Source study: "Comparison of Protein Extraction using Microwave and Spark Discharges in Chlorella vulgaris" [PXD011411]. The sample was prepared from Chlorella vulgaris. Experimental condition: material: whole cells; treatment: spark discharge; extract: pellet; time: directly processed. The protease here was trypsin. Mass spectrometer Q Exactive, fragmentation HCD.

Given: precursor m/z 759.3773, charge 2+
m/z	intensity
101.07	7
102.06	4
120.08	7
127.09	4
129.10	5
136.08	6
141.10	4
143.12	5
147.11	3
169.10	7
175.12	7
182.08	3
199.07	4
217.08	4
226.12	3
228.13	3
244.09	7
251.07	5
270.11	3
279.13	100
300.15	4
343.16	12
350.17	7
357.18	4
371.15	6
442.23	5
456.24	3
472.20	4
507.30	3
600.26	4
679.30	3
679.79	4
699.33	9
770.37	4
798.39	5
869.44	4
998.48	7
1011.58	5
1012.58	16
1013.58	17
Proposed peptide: VDQVEGAVAEVAAPY
Confidence: 0.99
Modifications: none | Theoretical neutral mass: 1516.7409 Da | Bonds covered: 9 of 14 | Protein: Uncharacterized protein (D9Q98_001600, A0A9D4TUM8) | Position in protein: 45-59 | Species: Chlorella vulgaris | Order taken from the database: V1-Q3, E5-A7, V11-A12
Ions assigned:
- 101.07: imm Q
- 102.06: imm E
- 136.08: imm Y
- 141.10: internal AP-28
- 169.10: internal AP
- 182.08: y1
- 228.13: internal QV
- 244.09: internal DQ
- 279.13: y2
- 300.15: internal VAE
- 343.16: b3
- 350.17: y3
- 357.18: internal QVE
- 442.23: b4
- 472.20: internal DQVE
- 699.33: b7
- 798.39: b8
- 869.44: b9
- 998.48: b10